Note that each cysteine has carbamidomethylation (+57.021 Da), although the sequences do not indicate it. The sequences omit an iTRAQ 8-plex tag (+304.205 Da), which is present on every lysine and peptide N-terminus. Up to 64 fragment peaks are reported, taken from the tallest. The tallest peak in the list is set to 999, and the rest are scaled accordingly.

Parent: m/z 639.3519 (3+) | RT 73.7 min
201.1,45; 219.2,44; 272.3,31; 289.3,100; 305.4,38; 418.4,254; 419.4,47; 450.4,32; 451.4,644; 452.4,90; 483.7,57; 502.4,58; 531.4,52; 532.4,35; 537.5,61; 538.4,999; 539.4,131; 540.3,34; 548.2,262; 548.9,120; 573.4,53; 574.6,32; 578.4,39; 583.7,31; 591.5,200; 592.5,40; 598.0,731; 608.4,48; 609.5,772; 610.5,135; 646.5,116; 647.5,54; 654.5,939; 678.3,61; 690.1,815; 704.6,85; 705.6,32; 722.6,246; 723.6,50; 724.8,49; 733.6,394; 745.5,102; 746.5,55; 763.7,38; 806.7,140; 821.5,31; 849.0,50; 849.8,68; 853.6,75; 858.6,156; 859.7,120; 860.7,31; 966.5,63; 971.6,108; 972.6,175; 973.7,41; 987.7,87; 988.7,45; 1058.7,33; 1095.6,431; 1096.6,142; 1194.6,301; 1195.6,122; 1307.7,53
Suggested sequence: ICCDLEVLASK
Match confidence: confident
Chemical formula: C68[13C]14H142N20[15N]2O25S2
Calculated mass: 1915.0368 Da
Backbone bonds with an ion: 9 of 10
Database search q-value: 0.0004
Observed mass: 1915.034 Da
Residues the ladder does not order: C3-D4
Fragment annotation: 451.4 = y1; 538.4 = y2; 609.5 = y3; 305.4 = y3^2+; 722.6 = y4; 821.5 = y5; 418.4 = b1; 578.4 = b2; 853.6 = b4; 966.5 = b5; 1095.6 = b6; 548.2 = b6^2+; 1194.6 = b7; 598.0 = b7^2+; 1307.7 = b8; 654.5 = b8^2+; 690.1 = b9^2+; 733.6 = b10^2+; 591.5 = y3-H2O; 704.6 = y4-H2O; 419.4 = b1 isotope; 452.4 = y1 isotope; 539.4 = y2 isotope; 610.5 = y3 isotope; 723.6 = y4 isotope; 1096.6 = b6 isotope; 1195.6 = b7 isotope

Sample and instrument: This sample is of Rattus rattus origin. Sample conditions: material: INS-1E insulinoma cells; strain: INS-1E. The digest was prepared with trypsin. Peptides were fragmented with CID and the spectra were recorded on LTQ Orbitrap Velos. Fragment masses are of low resolution, good to about 0.5 m/z.